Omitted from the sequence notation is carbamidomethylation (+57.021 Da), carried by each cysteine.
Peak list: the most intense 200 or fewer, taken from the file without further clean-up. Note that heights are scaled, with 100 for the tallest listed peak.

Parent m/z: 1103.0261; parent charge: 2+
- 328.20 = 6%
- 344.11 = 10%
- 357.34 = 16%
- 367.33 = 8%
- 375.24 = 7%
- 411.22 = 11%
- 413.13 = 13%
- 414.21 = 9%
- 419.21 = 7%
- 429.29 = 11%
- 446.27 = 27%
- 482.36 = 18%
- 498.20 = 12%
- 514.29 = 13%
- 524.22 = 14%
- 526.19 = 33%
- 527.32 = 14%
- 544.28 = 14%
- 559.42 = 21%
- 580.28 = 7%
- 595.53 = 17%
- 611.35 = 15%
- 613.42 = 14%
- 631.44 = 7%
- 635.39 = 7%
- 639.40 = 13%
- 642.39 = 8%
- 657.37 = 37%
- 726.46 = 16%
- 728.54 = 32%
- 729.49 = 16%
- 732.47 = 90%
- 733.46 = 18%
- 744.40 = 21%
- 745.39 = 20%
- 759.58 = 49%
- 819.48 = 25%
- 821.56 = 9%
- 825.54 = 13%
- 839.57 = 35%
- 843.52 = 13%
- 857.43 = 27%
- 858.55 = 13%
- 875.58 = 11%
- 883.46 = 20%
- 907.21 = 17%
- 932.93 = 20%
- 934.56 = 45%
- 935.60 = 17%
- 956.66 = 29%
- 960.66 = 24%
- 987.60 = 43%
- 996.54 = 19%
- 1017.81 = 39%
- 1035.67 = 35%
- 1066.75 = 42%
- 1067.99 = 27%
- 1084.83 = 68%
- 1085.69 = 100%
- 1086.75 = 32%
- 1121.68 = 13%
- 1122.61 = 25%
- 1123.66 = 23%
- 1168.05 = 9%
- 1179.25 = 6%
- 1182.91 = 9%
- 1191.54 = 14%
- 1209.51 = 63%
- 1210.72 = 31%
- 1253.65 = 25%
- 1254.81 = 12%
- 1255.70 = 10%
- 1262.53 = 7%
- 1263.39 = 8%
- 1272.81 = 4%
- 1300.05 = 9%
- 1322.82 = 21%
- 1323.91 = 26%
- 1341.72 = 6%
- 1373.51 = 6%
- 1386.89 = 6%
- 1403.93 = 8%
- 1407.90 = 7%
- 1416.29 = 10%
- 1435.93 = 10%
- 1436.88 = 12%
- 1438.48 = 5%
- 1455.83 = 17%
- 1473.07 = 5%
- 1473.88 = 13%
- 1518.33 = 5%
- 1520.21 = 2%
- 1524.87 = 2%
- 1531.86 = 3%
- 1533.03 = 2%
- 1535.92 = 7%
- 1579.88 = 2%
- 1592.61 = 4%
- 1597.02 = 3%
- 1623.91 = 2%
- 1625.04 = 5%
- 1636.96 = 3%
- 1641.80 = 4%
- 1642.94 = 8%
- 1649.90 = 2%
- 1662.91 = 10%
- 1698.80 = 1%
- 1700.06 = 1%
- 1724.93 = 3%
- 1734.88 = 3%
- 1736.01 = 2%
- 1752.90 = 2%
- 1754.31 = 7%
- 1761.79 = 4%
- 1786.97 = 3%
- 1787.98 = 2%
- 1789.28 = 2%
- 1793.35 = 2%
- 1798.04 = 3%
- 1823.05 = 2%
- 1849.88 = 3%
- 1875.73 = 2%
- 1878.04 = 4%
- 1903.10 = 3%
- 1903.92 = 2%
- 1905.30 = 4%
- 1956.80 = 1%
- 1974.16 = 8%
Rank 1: TSYGFDVLLSSTN[+0.9840]SPAFNAGR (99%)
Modified residues: deamidation on N13; Formula: C97H145N25O34; Monoisotopic mass: 2204.0386 Da; Share of listed intensity explained: 27%; Backbone bonds with an ion: 12 of 20; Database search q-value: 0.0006
Ion assignments:
635.39: y6
732.47: y7
819.48: y8
934.56: y9
1035.67: y10
1122.61: y11
1209.51: y12
1322.82: y13
1435.93: y14
1649.90: y16
825.54: y16(2+)
883.46: b8
996.54: b9
1473.88: b14
1641.80: b16
1903.10: b18
1253.65: b12-H2O
1455.83: b14-H2O
1623.91: b16-H2O
733.46: y7+i
935.60: y9+i
1123.66: y11+i
1254.81: b12-H2O+i
1903.92: b18+i

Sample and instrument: Sample source (organism): Populus tremula x Populus alba. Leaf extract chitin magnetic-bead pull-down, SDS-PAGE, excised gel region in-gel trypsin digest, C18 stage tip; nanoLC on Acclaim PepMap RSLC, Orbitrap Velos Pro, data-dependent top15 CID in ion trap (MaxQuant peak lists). Experimental condition: strain: INRA 717-1B4; material: leaf; extract: chitin bead affinity pull-down, SDS-PAGE gel slice in-gel tryptic digest. Peptides were generated by digestion with trypsin. Acquisition instrument: LTQ Orbitrap Velos. Fragments were measured at unit resolution, so match them within 0.5 m/z.